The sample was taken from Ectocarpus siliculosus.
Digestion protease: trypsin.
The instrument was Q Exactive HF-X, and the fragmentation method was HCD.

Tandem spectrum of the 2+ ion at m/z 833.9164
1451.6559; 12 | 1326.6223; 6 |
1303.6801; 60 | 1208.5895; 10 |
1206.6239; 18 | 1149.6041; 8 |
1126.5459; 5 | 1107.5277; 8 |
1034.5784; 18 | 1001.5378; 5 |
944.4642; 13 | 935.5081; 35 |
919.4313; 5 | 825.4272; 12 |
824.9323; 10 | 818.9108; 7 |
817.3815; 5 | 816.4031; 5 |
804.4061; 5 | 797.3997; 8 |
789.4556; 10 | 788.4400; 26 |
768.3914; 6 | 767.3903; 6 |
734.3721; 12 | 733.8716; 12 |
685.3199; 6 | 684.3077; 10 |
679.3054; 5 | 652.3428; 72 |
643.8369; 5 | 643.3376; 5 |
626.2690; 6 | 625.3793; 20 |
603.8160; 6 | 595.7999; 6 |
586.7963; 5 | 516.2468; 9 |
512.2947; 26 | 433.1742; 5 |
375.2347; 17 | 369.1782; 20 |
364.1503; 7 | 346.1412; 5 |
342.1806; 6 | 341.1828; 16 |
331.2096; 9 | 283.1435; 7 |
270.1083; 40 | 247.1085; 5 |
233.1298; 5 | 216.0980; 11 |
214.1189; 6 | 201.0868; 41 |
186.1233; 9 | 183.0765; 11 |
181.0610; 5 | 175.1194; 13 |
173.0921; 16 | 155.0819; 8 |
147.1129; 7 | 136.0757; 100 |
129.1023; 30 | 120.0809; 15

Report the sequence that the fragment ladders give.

The neutral mass calculated from the precursor m/z 833.9164 and charge 2+ is 1665.818 Da.

y series, C-terminal end first, starting from the mass of water plus a proton (19.018):
y ion 375.2347: +356.2169 = unidentified residues
y ion 512.2947: +137.0600 = H
y ion 625.3793: +113.0846 = L/I
y ion 788.4400: +163.0607 = Y
y ion 935.5081: +147.0681 = F
y ion 1034.5784: +99.0703 = V
y ion 1149.6041: +115.0257 = D
y ion 1206.6239: +57.0198 = G
y ion 1303.6801: +97.0562 = P
Between the last y ion and the whole peptide (MH+): 363.15 = unidentified residues

b ions in order from the N-terminus, measured from a proton (1.007):
b2 201.0868: +200.0795 = a gap consistent with A + E
b3 364.1503: +163.0635 = Y

So far the sequence reads [200.0795 Da]YPGDVFYLH[356.2169 Da], with masses in place of the unread parts. Each L may be isoleucine.

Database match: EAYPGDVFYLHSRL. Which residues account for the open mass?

200.0795 = EA (calculated 200.080)
356.2169 = SRL (calculated 356.217)
The whole peptide comes to 1665.815 Da, against 1665.818 measured.

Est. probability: 99%
Fragment ions:
  120.0809 immonium F
  136.0757 immonium Y
  155.0819 PG internal
  173.0921 a(2)
  183.0765 b(2)-H2O
  201.0868 b(2)
  270.1083 PGD internal
  346.1412 b(3)-H2O
  364.1503 b(3)
  369.1782 PGDV internal
  375.2347 y(3)
  433.1742 YPGD internal
  512.2947 y(4)
  516.2468 PGDVF internal
  603.8160 y(10)^2
  625.3793 y(5)
  643.3376 y(11)-H2O^2
  643.8369 y(11)-H2O^2 M+1
  652.3428 y(11)^2
  679.3054 PGDVFY internal
  733.8716 y(12)^2
  734.3721 y(12)^2 M+1
  788.4400 y(6)
  935.5081 y(7)
  1034.5784 y(8)
  1149.6041 y(9)
  1206.6239 y(10)
  1303.6801 y(11)